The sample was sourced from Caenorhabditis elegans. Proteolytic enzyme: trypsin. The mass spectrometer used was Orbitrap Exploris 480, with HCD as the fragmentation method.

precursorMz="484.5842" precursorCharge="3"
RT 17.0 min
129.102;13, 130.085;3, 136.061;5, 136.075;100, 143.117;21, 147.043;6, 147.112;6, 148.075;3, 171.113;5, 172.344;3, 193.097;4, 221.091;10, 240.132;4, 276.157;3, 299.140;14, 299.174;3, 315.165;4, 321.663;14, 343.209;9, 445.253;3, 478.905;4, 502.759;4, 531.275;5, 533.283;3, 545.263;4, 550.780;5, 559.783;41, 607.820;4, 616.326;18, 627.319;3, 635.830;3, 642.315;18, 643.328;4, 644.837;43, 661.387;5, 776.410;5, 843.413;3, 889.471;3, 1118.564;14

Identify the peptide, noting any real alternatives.
YGIGGDIDKEKEK
Estimated confidence: 0.99

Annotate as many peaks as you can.
129.10 [y1-H2O+], 130.09 [y1-NH3+], 136.08 [imm Y], 143.12 [int(GI-CO)], 147.11 [y1+], 171.11 [int(GI)], 193.10 [a2+], 221.09 [b2+], 276.16 [y2+], 445.25 [y7++], 478.91 [p-NH3+++], 502.76 [y8++], 531.28 [y9++], 533.28 [y4+], 550.78 [y10-H2O++], 559.78 [y10++], 607.82 [y11-NH3++], 616.33 [y11++], 635.83 [y12-H2O++], 644.84 [y12++], 661.39 [y5+], 776.41 [y6+], 1118.56 [y10+]

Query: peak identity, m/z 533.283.
At m/z 533.283 the ion is y4+, which denotes the last 4 residues (EKEK), charge 1+.

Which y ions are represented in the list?
y1, y2, y4, y5, y6, y7, y8, y9, y10, y11 and y12.